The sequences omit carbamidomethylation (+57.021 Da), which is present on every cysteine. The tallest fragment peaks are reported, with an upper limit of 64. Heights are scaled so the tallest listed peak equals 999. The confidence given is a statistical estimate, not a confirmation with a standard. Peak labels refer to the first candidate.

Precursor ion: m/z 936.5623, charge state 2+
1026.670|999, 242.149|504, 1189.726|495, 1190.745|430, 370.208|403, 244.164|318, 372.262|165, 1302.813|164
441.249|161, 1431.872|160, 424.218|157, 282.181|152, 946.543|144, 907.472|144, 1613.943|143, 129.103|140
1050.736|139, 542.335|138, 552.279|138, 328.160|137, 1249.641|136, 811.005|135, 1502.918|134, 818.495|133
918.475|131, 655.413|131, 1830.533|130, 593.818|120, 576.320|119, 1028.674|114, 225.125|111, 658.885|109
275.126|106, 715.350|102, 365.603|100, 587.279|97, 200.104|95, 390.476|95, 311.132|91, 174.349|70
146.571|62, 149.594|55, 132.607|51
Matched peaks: 244.16 [y2], 372.26 [y3], 1026.67 [y9], 1189.73 [y10], 1302.81 [y11], 242.15 [b2], 370.21 [b3], 441.25 [b4], 129.10 [y1-H2O], 225.13 [b2-NH3], 424.22 [b4-NH3], 552.28 [b5-NH3], 200.10 [internal-QA], 282.18 [internal-PIA], 328.16 [internal-QQA], 542.34 [internal-PIAIF], 655.41 [internal-PIAIFI]
Peptide: LQQAQLYPIAIFIKPK at M+1 [fairly high]
Modified residues: none; Theoretical neutral mass: 1870.1080 Da; Protein: Disks large homolog 3 (DLG3, Q92796); Protein's organism: Homo sapiens

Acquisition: The sample originates from Homo sapiens. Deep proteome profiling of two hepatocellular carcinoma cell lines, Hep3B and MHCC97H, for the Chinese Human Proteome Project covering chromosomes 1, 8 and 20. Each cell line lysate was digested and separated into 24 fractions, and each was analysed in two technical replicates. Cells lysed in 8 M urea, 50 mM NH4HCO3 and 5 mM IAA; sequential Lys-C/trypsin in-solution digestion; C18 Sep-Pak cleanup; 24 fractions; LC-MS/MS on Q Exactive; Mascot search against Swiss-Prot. Sample details: run type: fraction series; strain: MHCC97H; material: cells; health: hepatocellular carcinoma; method: Q Exactive, data-dependent LC-MS/MS; fraction: fraction 23. Ions fragmented via HCD.